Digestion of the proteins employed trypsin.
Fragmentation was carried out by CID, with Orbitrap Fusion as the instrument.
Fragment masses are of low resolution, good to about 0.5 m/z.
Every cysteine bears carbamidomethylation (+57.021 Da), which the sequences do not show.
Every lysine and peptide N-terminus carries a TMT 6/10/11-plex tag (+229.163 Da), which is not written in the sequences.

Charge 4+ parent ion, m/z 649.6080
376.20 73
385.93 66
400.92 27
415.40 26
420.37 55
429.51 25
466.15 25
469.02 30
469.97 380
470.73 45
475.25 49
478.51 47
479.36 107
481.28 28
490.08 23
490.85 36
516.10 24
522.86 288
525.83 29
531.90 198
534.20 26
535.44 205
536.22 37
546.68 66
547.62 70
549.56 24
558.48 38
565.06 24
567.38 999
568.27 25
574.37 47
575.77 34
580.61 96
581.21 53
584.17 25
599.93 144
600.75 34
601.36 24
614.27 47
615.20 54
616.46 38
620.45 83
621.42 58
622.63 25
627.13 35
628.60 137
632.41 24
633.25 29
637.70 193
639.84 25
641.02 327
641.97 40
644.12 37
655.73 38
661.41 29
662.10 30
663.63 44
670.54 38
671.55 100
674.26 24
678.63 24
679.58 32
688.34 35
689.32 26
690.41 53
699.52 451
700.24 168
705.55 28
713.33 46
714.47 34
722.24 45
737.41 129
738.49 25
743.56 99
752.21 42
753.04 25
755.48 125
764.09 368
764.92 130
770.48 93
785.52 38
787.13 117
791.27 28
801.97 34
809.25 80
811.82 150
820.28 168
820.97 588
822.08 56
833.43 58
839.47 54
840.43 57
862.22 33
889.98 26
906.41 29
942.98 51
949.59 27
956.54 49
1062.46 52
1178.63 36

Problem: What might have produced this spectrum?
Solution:
  GLTIVGSVLEGTFLENHPQAQR (prob. 99%)

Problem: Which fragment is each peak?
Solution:
- 620.45: y10^2
- 699.52: y12^2 +GT
- 764.09: y13^2 +E
- 820.28: y14^2 +L
- 580.61: y15^3 +V
- 770.48: b6
- 956.54: b8 +SV
- 535.44: b9^2 +L
- 599.93: b10^2 +E
- 743.56: b13-H2O^2
- 628.60: b11^2 or y17^3

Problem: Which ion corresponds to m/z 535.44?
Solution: m/z 535.44 is assigned as b9^2, that is, the first 9 residues (GLTIVGSVL), charge 2+.

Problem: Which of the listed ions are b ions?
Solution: b6, b8, b9 and b10.

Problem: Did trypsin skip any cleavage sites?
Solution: No missed cleavages.